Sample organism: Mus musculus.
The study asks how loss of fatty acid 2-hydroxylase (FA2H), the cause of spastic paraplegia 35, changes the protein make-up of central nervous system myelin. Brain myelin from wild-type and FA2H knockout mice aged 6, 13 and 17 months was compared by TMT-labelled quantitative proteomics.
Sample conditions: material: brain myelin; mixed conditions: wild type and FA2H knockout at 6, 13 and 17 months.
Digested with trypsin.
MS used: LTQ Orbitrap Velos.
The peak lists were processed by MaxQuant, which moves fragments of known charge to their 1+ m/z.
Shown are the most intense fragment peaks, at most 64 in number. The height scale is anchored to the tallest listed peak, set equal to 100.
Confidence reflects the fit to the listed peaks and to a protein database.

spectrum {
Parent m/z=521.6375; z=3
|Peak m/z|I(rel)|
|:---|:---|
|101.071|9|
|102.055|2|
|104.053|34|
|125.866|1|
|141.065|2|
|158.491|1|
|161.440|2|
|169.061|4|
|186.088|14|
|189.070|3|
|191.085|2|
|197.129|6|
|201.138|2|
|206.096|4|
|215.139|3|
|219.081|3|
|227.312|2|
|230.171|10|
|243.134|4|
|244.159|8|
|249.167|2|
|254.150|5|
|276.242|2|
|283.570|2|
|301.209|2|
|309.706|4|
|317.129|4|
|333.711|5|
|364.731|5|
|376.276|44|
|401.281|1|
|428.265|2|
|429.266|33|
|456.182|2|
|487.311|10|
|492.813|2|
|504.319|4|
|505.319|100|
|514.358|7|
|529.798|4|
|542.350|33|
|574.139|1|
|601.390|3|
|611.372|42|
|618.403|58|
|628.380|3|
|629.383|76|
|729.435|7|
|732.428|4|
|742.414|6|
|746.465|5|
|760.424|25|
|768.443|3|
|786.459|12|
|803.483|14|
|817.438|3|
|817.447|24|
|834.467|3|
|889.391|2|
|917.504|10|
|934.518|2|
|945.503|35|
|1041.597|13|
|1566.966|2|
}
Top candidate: [+229.1629]-AQISMGQLEK[+229.1629]
Estimated confidence: 0.99
Modified residues: a TMT 6/10/11-plex tag on the N-terminus and a TMT 6/10/11-plex tag on K10
Molecular formula: C62[13C]8H121N15[15N]2O20S
Precursor mass error: +0.2 ppm
Backbone bonds with an ion: 9 of 9
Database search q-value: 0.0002
From protein: Carbonic anhydrase 14 (Ca14, Q9WVT6)
Position in protein: 234-243
Protein's organism: Mus musculus
Precursor neutral mass: 1561.891 Da
Order not shown by the fragments: none
Peak labels: y1 = 376.276, y2 = 505.319, y3 = 618.403, y3++ = 309.706, y4 = 746.465, y5 = 803.483, y6 = 934.518, b1 = 301.209, b2 = 429.266, b3 = 542.350, b4 = 629.383, b5 = 760.424, b6 = 817.447, b7 = 945.503, y2-H2O = 487.311, y2-H2O++ = 244.159, y4-NH3 = 729.435, y4-H2O++ = 364.731, y5-NH3 = 786.459, y6-NH3 = 917.504, b4-H2O = 611.372, b5-H2O = 742.414, a3 = 514.358, a4 = 601.390, a5 = 732.428, GQ internal = 186.088, MG internal = 189.070, SM-CO internal = 191.085, LE-CO internal = 215.139, SM internal = 219.081, LE internal = 243.134, MGQ internal = 317.129, Imm-Q = 101.071, Imm-E = 102.055, Imm-M = 104.053, intact tag = 230.171